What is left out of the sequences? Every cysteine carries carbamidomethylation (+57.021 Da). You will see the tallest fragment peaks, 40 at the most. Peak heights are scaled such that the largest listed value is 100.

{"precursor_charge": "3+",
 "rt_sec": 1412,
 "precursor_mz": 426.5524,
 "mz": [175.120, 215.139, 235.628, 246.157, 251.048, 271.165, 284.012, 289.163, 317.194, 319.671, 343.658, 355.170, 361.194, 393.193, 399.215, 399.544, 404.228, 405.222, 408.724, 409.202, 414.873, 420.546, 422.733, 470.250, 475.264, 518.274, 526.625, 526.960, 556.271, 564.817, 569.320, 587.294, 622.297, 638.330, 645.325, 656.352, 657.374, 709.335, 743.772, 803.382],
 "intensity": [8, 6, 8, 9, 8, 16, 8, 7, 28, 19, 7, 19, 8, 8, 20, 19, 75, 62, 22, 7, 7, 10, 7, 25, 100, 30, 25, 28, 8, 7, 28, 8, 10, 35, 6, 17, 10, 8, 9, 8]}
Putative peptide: NQRAVSM(ox)ASAAR
Conf.: 99%
Alternatives: -
Modifications: oxidation on M7
Formula: C49H88N20O18S
Precursor error: +3.7 ppm
Explained intensity: 66%
Taxon: Homo sapiens
Observed mass: 1276.635 Da
Order taken from the database: N1-Q2
Labelled peaks: y1 175.120, b4²⁺ 235.628, y2 246.157, y3 317.194, b6-H2O²⁺ 319.671, y7²⁺ 355.170, b7-H2O²⁺ 393.193, b3 399.215, y4 404.228, parent-CH4SO³⁺ 405.222, parent-H2O³⁺ 420.546, b4 470.250, y5 475.264, y10²⁺ 518.274, b5 569.320, y6 622.297, b6 656.352, y7 709.335, b7 803.382

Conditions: The sample was taken from Homo sapiens. The digest was prepared with trypsin. Method used for fragmentation: HCD.